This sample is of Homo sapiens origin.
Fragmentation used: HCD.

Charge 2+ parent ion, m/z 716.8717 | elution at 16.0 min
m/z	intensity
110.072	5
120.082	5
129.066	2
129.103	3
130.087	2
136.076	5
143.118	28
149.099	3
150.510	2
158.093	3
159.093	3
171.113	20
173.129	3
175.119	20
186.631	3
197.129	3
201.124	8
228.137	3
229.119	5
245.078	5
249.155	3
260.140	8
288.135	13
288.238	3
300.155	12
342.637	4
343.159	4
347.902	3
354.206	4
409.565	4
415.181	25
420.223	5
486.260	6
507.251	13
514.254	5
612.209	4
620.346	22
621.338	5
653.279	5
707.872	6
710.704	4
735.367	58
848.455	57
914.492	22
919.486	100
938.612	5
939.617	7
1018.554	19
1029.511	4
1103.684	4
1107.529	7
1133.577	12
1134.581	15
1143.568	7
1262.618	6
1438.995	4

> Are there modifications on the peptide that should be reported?
None to report.

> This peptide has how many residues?
Residues: 14.

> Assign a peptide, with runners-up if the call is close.
GLEDVAIDLSSSAR
Certainty: secure

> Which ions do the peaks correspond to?
175.119 [y1 +R], 420.223 [y4 +SSA], 507.251 [y5 +S], 620.346 [y6 +L], 735.367 [y7 +D], 848.455 [y8 +I], 919.486 [y9 +A], 1018.554 [y10 +V], 1133.577 [y11 +D], 1262.618 [y12 +E], 171.113 [b2 +GL], 300.155 [b3 +E], 415.181 [b4 +D], 514.254 [b5 +V], 158.093 [y1-17], 143.118 [a2], 486.260 [a5], 707.872 [p-18(2+)], 173.129 [int. LS-28], 201.124 [int. LS], 229.119 [int. ID], 245.078 [int. ED], 1134.581 [y11 M+1]